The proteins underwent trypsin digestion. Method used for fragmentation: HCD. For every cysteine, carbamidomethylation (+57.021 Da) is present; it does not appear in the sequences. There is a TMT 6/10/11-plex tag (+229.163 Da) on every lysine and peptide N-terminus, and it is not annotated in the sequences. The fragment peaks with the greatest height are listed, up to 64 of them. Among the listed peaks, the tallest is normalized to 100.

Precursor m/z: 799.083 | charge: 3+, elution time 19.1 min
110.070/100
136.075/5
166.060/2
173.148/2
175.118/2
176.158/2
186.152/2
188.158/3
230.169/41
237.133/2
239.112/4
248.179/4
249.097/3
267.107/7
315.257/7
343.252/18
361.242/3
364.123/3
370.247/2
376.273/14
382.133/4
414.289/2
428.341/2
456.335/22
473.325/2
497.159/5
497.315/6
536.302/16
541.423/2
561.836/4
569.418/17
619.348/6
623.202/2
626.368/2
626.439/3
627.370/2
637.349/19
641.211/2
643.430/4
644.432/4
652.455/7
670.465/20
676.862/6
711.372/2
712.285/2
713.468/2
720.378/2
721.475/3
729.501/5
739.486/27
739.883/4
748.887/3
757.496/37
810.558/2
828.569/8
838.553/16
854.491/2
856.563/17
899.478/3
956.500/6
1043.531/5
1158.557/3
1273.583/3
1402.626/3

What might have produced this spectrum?
LLLTSVHEDDSGVYTCK [very high, 99%]

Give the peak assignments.
H immonium 110.070
intact tag 230.169
b5 757.496
b5-H2O 739.486
b2 456.335
b4 670.465
y3 637.349
b1 343.252
b3 569.418
b6 856.563
b6-H2O 838.553
y2 536.302
y1 376.273
a6 828.569
int HE 267.107
b4-H2O 652.455
a1 315.257
b10^2 676.862
b9^2 619.348
b7^2 497.315
y6 956.500
a5 729.501
y7 1043.531
Y immonium 136.075
int HEDD 497.159
int HED 382.133
b8^2 561.836
int HE-CO 239.112
b12-H2O^2 739.883
y9 1273.583
y8 1158.557
y5 899.478
y10 1402.626
b12^2 748.887
int HE-H2O 249.097
int HED-H2O 364.123
b11-H2O^2 711.372
a2 428.341
b11^2 720.378
a3 541.423
int VH 237.133

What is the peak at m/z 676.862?
The peak at m/z 676.862 comes from b10^2, that is, the first 10 residues (LLLTSVHEDD), charge 2+.

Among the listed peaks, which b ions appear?
b1, b2, b3, b4, b5, b6, b7, b8, b9, b10, b11 and b12.